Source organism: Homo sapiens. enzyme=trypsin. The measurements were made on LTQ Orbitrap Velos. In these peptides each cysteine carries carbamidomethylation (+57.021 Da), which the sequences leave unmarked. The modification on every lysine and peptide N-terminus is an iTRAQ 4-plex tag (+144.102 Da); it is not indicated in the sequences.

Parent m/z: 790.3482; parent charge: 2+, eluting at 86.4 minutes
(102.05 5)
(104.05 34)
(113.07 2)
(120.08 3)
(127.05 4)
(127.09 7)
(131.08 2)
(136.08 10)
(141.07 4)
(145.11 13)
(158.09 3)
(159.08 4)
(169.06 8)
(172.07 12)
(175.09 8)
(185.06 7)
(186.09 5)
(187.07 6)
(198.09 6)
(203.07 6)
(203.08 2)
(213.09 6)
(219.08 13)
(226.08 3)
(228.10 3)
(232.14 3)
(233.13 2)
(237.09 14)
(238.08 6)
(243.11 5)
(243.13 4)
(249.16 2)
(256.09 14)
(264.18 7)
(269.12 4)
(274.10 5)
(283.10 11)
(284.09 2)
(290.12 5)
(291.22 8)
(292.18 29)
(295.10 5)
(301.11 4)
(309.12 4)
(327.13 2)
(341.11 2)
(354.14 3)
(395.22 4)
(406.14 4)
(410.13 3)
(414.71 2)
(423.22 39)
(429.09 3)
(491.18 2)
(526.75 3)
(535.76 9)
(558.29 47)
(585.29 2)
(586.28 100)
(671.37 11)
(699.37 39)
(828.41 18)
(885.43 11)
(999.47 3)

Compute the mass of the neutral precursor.
1578.682 Da, which is the difference m/z − 1.00728 multiplied by 2.

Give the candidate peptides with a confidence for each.
1. FMYLEGNADSAMS: 0.99

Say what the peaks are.
  237.09 y2
  292.18 b1
  423.22 b2
  586.28 b3
  699.37 b4
  828.41 b5
  885.43 b6
  999.47 b7
  219.08 y2-H2O
  290.12 y3-H2O
  264.18 a1
  395.22 a2
  558.29 a3
  671.37 a4
  131.08 int SA-CO
  141.07 int SA-H2O
  158.09 int NA-CO
  159.08 int SA
  169.06 int EG-H2O
  172.07 int GN
  175.09 int AM-CO
  185.06 int DS-H2O
  186.09 int NA
  187.07 int EG
  203.07 int DS
  203.08 int AM
  243.11 int GNA
  243.13 int LE
  256.09 int ADS-H2O
  274.10 int ADS
  283.10 int EGN-H2O
  301.11 int EGN
  102.05 immonium E
  104.05 immonium M
  120.08 immonium F
  136.08 immonium Y
  145.11 intact tag

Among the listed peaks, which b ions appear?
b1, b2, b3, b4, b5, b6 and b7.

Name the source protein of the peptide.
Tumor necrosis factor receptor superfamily member 10B (TNFRSF10B, O14763), residues 428 to 440.

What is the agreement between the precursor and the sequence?
The calculated m/z is 790.3481, so the error is +0.1 ppm.